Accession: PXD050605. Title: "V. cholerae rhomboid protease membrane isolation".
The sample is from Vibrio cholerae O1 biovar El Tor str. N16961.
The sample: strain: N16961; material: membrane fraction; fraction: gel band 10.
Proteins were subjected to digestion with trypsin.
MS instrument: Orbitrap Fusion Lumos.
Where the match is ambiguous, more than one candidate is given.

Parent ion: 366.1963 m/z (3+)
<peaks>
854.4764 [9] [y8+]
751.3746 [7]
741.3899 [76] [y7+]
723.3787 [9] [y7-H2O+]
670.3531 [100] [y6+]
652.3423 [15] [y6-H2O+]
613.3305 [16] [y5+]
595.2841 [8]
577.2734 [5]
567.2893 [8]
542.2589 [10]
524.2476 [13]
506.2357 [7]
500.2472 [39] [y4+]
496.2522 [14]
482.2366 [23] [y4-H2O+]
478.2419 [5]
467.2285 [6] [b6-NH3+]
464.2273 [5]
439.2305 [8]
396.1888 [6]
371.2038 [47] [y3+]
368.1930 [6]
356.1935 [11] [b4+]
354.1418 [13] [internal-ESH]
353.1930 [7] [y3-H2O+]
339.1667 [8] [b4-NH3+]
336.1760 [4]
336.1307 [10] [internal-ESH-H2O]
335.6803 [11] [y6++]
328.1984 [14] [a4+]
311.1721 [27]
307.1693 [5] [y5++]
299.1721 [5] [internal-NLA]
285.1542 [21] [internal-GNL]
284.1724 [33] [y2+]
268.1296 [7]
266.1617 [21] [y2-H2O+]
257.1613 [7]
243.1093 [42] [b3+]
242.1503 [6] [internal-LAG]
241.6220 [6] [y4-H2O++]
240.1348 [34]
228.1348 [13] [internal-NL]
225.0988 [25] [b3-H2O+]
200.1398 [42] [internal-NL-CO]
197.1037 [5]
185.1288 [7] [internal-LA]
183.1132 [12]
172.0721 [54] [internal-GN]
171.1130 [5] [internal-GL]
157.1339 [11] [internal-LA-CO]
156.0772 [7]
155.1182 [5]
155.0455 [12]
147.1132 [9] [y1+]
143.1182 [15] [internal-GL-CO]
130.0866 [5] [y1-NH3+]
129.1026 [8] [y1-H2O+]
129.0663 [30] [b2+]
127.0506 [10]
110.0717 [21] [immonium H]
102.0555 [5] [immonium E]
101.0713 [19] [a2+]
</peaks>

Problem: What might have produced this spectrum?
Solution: AGNLAGLESHK, almost certain

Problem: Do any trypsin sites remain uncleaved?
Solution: No missed sites.

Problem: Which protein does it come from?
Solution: Rhodanese domain-containing protein (VC_2654, Q9KNS7), residues 83 to 93.

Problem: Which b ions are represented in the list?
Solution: b2, b3 and b4.

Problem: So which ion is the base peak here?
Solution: That's y6+ at m/z 670.3531, in other words the last 6 residues (GLESHK), charge 1+.